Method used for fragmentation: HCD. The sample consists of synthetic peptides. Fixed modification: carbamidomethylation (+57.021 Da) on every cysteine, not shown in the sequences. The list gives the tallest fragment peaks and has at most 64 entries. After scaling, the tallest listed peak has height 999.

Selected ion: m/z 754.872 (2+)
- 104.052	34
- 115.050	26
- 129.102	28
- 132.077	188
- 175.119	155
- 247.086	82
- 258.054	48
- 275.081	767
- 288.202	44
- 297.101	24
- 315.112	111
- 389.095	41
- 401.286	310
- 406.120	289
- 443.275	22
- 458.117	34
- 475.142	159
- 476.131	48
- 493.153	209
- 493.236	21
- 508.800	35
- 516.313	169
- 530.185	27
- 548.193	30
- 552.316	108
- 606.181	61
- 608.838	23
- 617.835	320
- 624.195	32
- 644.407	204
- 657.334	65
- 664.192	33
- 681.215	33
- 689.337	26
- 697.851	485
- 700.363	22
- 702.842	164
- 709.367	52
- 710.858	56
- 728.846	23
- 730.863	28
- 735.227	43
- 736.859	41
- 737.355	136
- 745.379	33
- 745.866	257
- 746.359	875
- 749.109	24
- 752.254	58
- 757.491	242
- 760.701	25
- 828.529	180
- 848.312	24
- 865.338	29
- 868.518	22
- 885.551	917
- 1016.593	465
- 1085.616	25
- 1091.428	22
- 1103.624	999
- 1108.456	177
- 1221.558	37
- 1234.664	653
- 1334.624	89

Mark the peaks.
immonium M at 104.05 | y1 at 175.12 | a2 at 247.09 | b2-NH3 at 258.05 | b2 at 275.08 | y2 at 288.20 | b3-NH3 at 389.10 | y3 at 401.29 | b3 at 406.12 | y8²⁺ at 443.28 | b4-H2O at 475.14 | b4-NH3 at 476.13 | b4 at 493.15 | y9²⁺ at 508.80 | y4 at 516.31 | y10²⁺ at 552.32 | b5-H2O at 606.18 | y11²⁺ at 617.84 | b5 at 624.20 | y5 at 644.41 | b6-NH3 at 664.19 | b6 at 681.22 | y12-NH3²⁺ at 689.34 | y12²⁺ at 697.85 | b7-NH3 at 735.23 | prec-H2O²⁺ at 745.87 | prec-NH3²⁺ at 746.36 | b7 at 752.25 | y6 at 757.49 | y7 at 828.53 | b8-NH3 at 848.31 | b8 at 865.34 | y8-NH3 at 868.52 | y8 at 885.55 | y9 at 1016.59 | y10-H2O at 1085.62 | b10-NH3 at 1091.43 | y10 at 1103.62 | b10 at 1108.46 | y11 at 1234.66 | b12 at 1334.62

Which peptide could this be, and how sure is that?
NCMSMGALKDLLR (99%)

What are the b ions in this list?
b2, b3, b4, b5, b6, b7, b8, b10 and b12.

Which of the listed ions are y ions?
y1, y2, y3, y4, y5, y6, y7, y8, y9, y10, y11 and y12.

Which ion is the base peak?
Identity of m/z 1103.624: y10 - the last 10 residues (SMGALKDLLR), charge 1+.